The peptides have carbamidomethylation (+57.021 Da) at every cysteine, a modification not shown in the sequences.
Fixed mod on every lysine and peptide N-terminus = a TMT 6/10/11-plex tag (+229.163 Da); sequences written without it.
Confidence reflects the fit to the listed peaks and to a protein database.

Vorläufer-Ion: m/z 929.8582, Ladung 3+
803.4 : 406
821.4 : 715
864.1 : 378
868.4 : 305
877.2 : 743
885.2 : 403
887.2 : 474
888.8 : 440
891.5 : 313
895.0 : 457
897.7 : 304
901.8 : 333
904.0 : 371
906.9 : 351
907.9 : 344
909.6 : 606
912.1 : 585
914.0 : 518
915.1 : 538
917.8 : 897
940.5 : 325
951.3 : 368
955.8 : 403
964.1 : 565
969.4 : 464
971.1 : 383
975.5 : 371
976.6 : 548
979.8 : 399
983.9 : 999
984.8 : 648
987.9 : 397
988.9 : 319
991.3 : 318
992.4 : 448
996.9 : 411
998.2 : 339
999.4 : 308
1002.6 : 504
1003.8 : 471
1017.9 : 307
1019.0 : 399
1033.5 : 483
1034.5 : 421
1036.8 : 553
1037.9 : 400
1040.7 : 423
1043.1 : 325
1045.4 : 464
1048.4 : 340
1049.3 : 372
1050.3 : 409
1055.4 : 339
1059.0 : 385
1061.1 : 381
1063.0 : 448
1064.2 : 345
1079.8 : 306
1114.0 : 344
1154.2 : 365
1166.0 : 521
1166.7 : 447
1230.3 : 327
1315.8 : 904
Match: VQPFYAALKEFVDLMNSK
Est. probability: 90%
Chemical formula: C122[13C]12H210N25[15N]3O33S
Error: -4.4 ppm
Share of listed intensity explained: 9%
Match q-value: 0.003
Source protein: Gamma-butyrobetaine dioxygenase (Bbox1, Q9QZU7)
Position in protein: 307-324
Measured neutral mass: 2786.553 Da
Order not shown by the fragments: Q2-A7, L8-F11, V12-D13, M15-K18
Marked peaks: 821.4: y5 | 891.5: y11++ | 1230.3: y17++ | 877.2: b11++ | 1040.7: b14++

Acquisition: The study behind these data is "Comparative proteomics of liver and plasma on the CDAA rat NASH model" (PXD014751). The sample material stems from Rattus norvegicus. Protein cleavage by trypsin. Precursors were fragmented using CID; instrument: Orbitrap Fusion Lumos. Fragment masses are of low resolution, good to about 0.5 m/z.